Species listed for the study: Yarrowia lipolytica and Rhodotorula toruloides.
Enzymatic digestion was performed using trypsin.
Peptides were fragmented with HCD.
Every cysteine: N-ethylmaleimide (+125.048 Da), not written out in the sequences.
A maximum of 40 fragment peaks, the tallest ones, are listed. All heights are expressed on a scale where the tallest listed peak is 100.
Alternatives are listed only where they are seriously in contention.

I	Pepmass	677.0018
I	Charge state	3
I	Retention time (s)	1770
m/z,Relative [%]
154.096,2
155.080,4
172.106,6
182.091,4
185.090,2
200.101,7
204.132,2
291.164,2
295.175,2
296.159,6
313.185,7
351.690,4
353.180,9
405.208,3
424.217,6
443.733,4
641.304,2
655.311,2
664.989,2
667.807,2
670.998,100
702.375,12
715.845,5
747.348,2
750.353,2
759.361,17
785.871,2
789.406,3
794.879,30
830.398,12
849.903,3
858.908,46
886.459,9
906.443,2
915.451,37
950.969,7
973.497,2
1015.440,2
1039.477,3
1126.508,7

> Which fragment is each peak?
172.106: a(2)
182.091: b(2)-H2O
185.090: internal SP
200.101: b(2)
204.132: y(2)
291.164: y(3)
295.175: b(3)-H2O
296.159: b(3)-NH3
313.185: b(3)
351.690: y(7)^2
353.180: b(4)-NH3
405.208: y(4)
424.217: b(5)-NH3
443.733: y(9)^2
655.311: b(14)-H2O^2
670.998: precursor-H2O^3
702.375: y(7)
715.845: y(14)^2
747.348: b(16)-H2O^2
750.353: y(15)-H2O^2
759.361: y(15)^2
785.871: y(16)-H2O^2
789.406: y(8)
794.879: y(16)^2
830.398: y(17)^2
849.903: y(18)-H2O^2
858.908: y(18)^2
886.459: y(9)
906.443: y(19)-H2O^2
915.451: y(19)^2
950.969: y(20)^2
973.497: y(10)
1039.477: b(11)-NH3
1126.508: b(12)-NH3

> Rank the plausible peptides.
QALGAASGRDESPSPSINSGK 99%

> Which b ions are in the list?
b2 and b3.

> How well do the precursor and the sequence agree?
The error is -1.8 ppm relative to the theoretical m/z of 677.0030.

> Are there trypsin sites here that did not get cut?
Missed cleavage count: 1; located after R9.